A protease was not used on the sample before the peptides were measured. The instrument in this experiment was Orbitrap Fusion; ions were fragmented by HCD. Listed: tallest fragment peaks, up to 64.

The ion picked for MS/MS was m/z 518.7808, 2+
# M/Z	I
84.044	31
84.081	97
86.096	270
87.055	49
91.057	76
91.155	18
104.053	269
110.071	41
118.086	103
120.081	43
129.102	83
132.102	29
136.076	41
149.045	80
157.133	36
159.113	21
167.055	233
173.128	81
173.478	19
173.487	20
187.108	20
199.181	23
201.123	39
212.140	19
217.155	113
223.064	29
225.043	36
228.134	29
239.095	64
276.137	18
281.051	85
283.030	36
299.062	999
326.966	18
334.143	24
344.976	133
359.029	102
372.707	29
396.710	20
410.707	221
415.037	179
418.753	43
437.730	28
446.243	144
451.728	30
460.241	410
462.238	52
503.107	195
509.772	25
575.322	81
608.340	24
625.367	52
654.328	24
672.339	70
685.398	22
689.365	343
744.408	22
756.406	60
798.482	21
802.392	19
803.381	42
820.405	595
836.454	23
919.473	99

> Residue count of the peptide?
9 residues long.

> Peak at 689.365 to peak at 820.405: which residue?
The distance between the peaks is 131.040, which fits the residue mass of methionine (M), 131.040.

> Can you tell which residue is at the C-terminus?
Valine (V)

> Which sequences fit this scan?
KM[Oxidation]SVLNMVV
Est. probability: 99%

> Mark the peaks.
ion	m/z
b7	820.41
b8^2	460.24
b6	689.37
imm. L/I	86.10
imm. M	104.05
b7^2	410.71
y2	217.16
y1	118.09
b8	919.47
imm. K-17	84.08
b5	575.32
b6-17	672.34
b7-64	756.41
b4	462.24
b6-64	625.37
imm. N	87.06
b7-17	803.38
b8-17^2	451.73
internal LN	228.13
precursor-18^2	509.77
internal M[Oxidation]SV	334.14
internal SV-28	159.11
internal SV	187.11
b2-64	212.14
b7-18	802.39
b2	276.14